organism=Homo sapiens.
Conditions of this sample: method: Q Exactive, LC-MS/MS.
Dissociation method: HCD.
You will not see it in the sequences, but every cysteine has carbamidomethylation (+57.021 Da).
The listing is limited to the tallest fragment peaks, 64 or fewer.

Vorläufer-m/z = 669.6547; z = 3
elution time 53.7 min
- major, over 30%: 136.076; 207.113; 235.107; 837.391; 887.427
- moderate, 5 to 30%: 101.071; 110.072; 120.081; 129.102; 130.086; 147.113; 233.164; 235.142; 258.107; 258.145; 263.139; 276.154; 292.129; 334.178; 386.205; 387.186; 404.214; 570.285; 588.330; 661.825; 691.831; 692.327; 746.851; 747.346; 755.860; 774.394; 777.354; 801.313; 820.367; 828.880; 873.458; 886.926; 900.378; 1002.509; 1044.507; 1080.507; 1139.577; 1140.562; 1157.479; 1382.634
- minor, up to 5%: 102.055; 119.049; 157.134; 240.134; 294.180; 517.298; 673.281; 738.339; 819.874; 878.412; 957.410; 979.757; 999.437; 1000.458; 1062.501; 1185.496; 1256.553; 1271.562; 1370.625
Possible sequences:
1) AYVYQNEHEVGEAIQEK 0.99
Molecular formula: C88H131N23O31
Calculated mass: 2005.9381 Da
Precursor error: +2.1 ppm
Intensity explained: 80%
Cleavages seen: 12 of 16
Protein: Aldo-keto reductase family 1 member B10 (AKR1B10, O60218)
Protein positions: 46-62
Organism: Homo sapiens
Assignments:
ion	m/z
immonium Y	136.08
a2	207.11
b2	235.11
y14^2	837.39
y15^2 iso1	887.43
y15^2	886.93
y1	147.11
y7	774.39
y1-18	129.10
int. YV-28	235.14
y13-17^2	747.35
y1-17	130.09
immonium H	110.07
y3-17	387.19
y2	276.15
b3	334.18
y9	1002.51
y13^2	755.86
y3-18	386.21
y10	1139.58
y13-18^2	746.85
y12^2 iso1	692.33
y3	404.21
y14-17^2	828.88
immonium Q	101.07
y2-18	258.15
y5	588.33
y12^2	691.83
y10^2	570.29
int. YQ	292.13
int. YV	263.14
int. QE	258.11
y15-17^2	878.41
immonium E	102.06
y4	517.30